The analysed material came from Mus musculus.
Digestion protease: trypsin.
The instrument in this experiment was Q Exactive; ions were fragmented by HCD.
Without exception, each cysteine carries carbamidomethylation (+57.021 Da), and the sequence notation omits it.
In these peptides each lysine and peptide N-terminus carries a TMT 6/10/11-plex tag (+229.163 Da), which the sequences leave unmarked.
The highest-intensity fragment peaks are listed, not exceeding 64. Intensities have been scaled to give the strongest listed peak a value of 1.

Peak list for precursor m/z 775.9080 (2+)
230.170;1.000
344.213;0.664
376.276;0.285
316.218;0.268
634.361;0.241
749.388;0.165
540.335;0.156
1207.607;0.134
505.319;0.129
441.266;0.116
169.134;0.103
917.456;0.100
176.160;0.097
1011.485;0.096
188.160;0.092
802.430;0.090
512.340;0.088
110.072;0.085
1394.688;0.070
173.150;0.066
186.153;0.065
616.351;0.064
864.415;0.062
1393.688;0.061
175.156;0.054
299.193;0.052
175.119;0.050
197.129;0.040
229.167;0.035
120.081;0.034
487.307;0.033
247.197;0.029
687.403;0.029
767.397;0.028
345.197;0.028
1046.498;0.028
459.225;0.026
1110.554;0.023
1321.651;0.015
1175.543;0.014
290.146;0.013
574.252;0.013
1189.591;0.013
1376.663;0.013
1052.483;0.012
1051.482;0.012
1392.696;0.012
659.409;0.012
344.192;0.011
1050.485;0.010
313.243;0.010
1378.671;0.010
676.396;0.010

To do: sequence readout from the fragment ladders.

In neutral form, the 2+ precursor at m/z 775.9080 has a mass of 1549.801 Da.

y series, read from the C-terminus, beginning at water plus a proton (19.018):
y1 376.276: +357.258 = K(+229.16)
y2 505.319: +129.043 = E
y3 634.361: +129.042 = E
y4 749.388: +115.027 = D
y5 864.415: +115.027 = D
y6 1011.485: +147.070 = F
y7 1110.554: +99.069 = V
y8 1207.607: +97.053 = P
Subtracting the last y ion from MH+: 343.20 = N with the terminal +229.16

b series, read from the N-terminus, beginning at a proton (1.007):
b1 344.213: +343.206 = N with the terminal +229.16
b2 441.266: +97.053 = P
b3 540.335: +99.069 = V
b4 687.403: +147.068 = F
b5 802.430: +115.027 = D
b6 917.456: +115.026 = D
b7 1046.498: +129.042 = E
b8 1175.543: +129.045 = E
The whole peptide (MH+ - H2O) lies 357.26 above the last b ion, matching K(+229.16)

Answer: the peptide is NPVFDDEEK, with calculated mass 1549.803 Da.

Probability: 99%
Ions assigned:
* 230.170 = whole tag
* 344.213 = b1
* 376.276 = y1
* 316.218 = a1
* 634.361 = y3
* 749.388 = y4
* 540.335 = b3
* 1207.607 = y8
* 505.319 = y2
* 441.266 = b2
* 169.134 = internal PV-28
* 917.456 = b6
* 1011.485 = y6
* 802.430 = b5
* 512.340 = a3
* 616.351 = y3-18
* 864.415 = y5
* 197.129 = internal PV
* 120.081 = imm(F)
* 487.307 = y2-18
* 687.403 = b4
* 767.397 = parent-17^2
* 1046.498 = b7
* 459.225 = internal PVFD
* 1110.554 = y7
* 1175.543 = b8
* 574.252 = internal PVFDD
* 1189.591 = y8-18
* 659.409 = a4